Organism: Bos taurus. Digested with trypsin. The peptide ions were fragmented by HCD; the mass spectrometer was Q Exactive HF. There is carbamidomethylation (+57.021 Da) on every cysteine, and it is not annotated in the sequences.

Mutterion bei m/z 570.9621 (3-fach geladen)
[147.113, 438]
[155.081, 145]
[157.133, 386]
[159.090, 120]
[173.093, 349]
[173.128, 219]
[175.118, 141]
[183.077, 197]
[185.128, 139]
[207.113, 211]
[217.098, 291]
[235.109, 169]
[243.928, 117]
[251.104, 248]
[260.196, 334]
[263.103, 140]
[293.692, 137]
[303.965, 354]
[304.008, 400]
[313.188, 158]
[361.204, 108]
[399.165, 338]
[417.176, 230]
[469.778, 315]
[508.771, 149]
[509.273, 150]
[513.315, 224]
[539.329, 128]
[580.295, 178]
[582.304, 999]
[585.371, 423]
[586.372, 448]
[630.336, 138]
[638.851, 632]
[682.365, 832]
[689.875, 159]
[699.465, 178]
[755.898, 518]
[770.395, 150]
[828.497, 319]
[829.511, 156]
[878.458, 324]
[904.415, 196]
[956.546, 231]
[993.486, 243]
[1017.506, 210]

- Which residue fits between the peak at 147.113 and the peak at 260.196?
  They sit 113.083 apart, and that matches leucine or isoleucine (L/I) (residue mass 113.084).

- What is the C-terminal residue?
  Lysine, i.e. K.

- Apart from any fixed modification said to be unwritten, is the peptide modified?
  The answer is no.

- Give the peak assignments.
  y10²⁺ 582.304; y12²⁺ 682.365; y11²⁺ 638.851; y13²⁺ 755.898; y1 147.113; a2 173.093; y2 260.196; b4-H2O 417.176; b2-H2O 183.077; y9²⁺ M+1 509.273; y9²⁺ 508.771; y11-NH3²⁺ 630.336

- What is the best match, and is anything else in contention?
  EAFSLFDRTPTGELK
Confidence: very high, 99%
Also possible: none close

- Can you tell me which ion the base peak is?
  That peak, m/z 582.304, is y10²⁺: the last 10 residues (FDRTPTGELK), charge 2+.

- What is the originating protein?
  Myosin light chain 4 (MYL4, A0AAA9SGS4), residues 148 to 162.

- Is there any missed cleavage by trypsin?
  1 skipped, after R8.

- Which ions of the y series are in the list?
  y1, y2, y9, y10, y11, y12 and y13.